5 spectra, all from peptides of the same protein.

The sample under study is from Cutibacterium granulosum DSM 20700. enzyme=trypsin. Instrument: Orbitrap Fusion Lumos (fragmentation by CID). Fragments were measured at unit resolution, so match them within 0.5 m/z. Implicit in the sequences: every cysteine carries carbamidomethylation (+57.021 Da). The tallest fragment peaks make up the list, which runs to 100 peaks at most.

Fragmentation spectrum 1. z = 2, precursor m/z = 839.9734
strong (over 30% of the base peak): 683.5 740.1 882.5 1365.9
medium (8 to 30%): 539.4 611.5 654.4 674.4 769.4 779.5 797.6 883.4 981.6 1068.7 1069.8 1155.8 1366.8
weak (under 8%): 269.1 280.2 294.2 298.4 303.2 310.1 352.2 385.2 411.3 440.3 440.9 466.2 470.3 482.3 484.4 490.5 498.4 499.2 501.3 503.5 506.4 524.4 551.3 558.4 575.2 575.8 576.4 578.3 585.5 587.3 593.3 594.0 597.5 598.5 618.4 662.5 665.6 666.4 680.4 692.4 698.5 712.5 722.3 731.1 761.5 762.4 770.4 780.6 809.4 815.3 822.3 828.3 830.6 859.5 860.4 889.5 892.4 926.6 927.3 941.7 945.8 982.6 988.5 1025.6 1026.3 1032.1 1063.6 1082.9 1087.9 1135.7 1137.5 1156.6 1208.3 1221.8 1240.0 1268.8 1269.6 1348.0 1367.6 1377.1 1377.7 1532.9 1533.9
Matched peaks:
mz,ion
303.2,y3 +GVK
440.3,y4 +H
539.4,y5 +V
654.4,y6 +D
769.4,y7 +D
882.5,y8 +I
981.6,y9 +V
1068.7,y10 +S
1155.8,y11 +S
1268.8,y12 +L
1365.9,y13 +P
683.5,y13 2+
740.1,y14 2+ +L
411.3,b4
524.4,b5 +L
611.5,b6 +S
698.5,b7 +S
797.6,b8 +V
1025.6,b10 +ID
1532.9,b15
674.4,y13-H2O 2+
506.4,b5-H2O
779.5,b8-H2O
770.4,y7 13C
780.6,b8-H2O 13C
883.4,y8 13C
982.6,y9 13C
1069.8,y10 13C
1156.6,y11 13C
1366.8,y13 13C
1533.9,b15 13C
Peptide candidates:
  SILPLSSVIDDVHGVK - 0.99

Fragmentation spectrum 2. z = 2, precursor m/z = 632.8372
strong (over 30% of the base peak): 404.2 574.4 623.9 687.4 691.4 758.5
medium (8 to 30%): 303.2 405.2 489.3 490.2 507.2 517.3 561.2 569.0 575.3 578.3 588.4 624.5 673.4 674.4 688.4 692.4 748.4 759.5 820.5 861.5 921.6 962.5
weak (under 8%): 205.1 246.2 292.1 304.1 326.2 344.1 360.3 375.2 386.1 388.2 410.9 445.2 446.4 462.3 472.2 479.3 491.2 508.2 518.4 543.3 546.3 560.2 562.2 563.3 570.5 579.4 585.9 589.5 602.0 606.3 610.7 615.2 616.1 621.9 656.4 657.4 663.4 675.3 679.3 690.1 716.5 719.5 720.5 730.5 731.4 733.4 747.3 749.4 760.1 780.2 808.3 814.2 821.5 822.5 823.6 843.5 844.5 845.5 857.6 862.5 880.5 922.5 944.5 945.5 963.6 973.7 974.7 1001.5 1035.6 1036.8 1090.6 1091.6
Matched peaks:
mz,ion
246.2,y2 +AR
303.2,y3 +G
404.2,y4 +T
517.3,y5 +L
574.4,y6 +G
687.4,y7 +I
758.5,y8 +A
921.6,y9 +Y
1035.6,y10 +N
569.0,y11 2+ +T
344.1,b4
507.2,b5 +Y
578.3,b6 +A
691.4,b7 +I
748.4,b8 +G
861.5,b9 +L
962.5,b10 +T
1090.6,b12 +GA
326.2,b4-H2O
489.3,b5-H2O
490.2,b5-NH3
561.2,b6-NH3
673.4,b7-H2O
674.4,b7-NH3
730.5,b8-H2O
731.4,b8-NH3
843.5,b9-H2O
844.5,b9-NH3
944.5,b10-H2O
945.5,b10-NH3
479.3,a5
663.4,a7
623.9,precursor-H2O 2+
405.2,y4 13C
491.2,b5-NH3 13C
508.2,b5 13C
562.2,b6-NH3 13C
575.3,y6 13C
579.4,b6 13C
675.3,b7-NH3 13C
688.4,y7 13C
692.4,b7 13C
749.4,b8 13C
759.5,y8 13C
845.5,b9-NH3 13C
862.5,b9 13C
922.5,y9 13C
963.6,b10 13C
1036.8,y10 13C
1091.6,b12 13C
Peptide candidates:
  GATNYAIGLTGAR - 0.99

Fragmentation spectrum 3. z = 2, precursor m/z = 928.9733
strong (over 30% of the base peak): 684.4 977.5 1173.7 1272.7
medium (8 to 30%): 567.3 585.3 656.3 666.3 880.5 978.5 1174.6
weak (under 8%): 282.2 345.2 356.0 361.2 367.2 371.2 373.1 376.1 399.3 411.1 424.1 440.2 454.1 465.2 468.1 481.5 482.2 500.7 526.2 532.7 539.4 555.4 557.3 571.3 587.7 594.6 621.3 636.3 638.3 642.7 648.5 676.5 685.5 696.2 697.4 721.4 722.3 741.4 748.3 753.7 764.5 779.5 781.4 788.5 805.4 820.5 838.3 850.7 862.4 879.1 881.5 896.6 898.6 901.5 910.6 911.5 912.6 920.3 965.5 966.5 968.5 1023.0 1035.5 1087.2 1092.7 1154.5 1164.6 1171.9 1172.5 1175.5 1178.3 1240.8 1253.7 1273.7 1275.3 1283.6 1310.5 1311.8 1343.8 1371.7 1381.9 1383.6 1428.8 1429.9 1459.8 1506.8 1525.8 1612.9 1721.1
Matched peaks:
mz,ion
977.5,y9
1173.7,y11 +PV
1272.7,y12 +V
1371.7,y13 +V
1428.8,y14 +G
779.5,y15 2+ +E
585.3,b6
684.4,b7 +V
781.4,b8 +P
1310.5,b13
282.2,b3-H2O
567.3,b6-H2O
666.3,b7-H2O
557.3,a6
656.3,a7
880.5,b9 or y8
685.5,b7 13C
978.5,y9 13C
1174.6,y11 13C
1273.7,y12 13C
1429.9,y14 13C
Peptide candidates:
  EGIEGVVPVPMSDGEITK - 0.99

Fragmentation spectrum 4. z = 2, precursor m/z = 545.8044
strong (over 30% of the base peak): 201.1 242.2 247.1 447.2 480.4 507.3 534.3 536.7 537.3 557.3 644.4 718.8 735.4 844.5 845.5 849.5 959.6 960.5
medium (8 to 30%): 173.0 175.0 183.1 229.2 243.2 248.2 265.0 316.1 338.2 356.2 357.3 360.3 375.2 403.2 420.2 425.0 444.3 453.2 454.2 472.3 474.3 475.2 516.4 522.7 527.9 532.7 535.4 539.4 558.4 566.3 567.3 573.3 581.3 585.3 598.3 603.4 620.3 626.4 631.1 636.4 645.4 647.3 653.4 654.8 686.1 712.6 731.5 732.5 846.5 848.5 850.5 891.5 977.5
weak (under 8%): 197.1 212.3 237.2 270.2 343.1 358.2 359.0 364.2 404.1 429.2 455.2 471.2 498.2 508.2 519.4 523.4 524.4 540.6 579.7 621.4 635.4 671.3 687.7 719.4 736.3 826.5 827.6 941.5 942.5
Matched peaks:
mz,ion
247.1,y2 +DI
360.3,y3 +L
447.2,y4 +S
534.3,y5 +S
647.3,y6 +L
849.5,y8 +DS
977.5,y9 +K
242.2,b2 +LK
444.3,b4 +DS
557.3,b5 +L
644.4,b6 +S
731.5,b7 +S
844.5,b8 +L
959.6,b9 +D
343.1,y3-NH3
429.2,y4-H2O
539.4,b5-H2O
626.4,b6-H2O
826.5,b8-H2O
941.5,b9-H2O
480.4,b9 2+ or y9-H2O 2+
536.7,precursor-H2O 2+
535.4,y5 13C
558.4,b5 13C
645.4,b6 13C
732.5,b7 13C
845.5,b8 13C
850.5,y8 13C
960.5,b9 13C
Peptide candidates:
  LKDSLSSLDI - 0.99

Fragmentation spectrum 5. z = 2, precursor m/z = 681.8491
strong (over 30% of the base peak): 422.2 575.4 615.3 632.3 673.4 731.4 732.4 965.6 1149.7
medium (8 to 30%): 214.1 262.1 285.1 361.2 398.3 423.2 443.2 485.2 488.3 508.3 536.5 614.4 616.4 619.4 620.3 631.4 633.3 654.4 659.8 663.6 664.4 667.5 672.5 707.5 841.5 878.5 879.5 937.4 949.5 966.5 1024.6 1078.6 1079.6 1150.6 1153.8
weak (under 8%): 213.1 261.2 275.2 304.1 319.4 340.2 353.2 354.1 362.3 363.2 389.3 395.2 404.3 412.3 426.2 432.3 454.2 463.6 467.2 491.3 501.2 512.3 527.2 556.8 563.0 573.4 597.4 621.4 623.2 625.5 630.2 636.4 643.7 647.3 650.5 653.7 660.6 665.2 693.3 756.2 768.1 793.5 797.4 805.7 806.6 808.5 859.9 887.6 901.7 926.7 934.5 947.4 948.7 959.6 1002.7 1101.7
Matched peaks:
mz,ion
262.1,y2 +SR
361.2,y3 +V
731.4,y6 +PCI
878.5,y7 +M[Oxidation]
965.6,y8 +S
1078.6,y9 +L
1149.7,y10 +A
575.4,y10 2+
214.1,b2 +NV
285.1,b3 +A
398.3,b4 +L
485.2,b5 +S
632.3,b6 +M[Oxidation]
1101.7,b10
947.4,y8-H2O
467.2,b5-H2O
614.4,b6-H2O
615.3,b6-NH3
362.3,y3 13C
633.3,b6 13C
732.4,y6 13C
879.5,y7 13C
966.5,y8 13C
1150.6,y10 13C
Peptide candidates:
  NVALSM[Oxidation]PCIVSR - 0.99

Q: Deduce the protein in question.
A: L-lactate dehydrogenase (ldh, U1FA75).

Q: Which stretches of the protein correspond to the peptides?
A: GATNYAIGLTGAR (233-245), SILPLSSVIDDVHGVK (256-271), NVALSMPCIVSR (272-283), EGIEGVVPVPMSDGEITK (284-301), LKDSLSSLDI (309-318).

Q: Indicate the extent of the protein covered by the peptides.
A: In residues: 69 of 318, or 22%.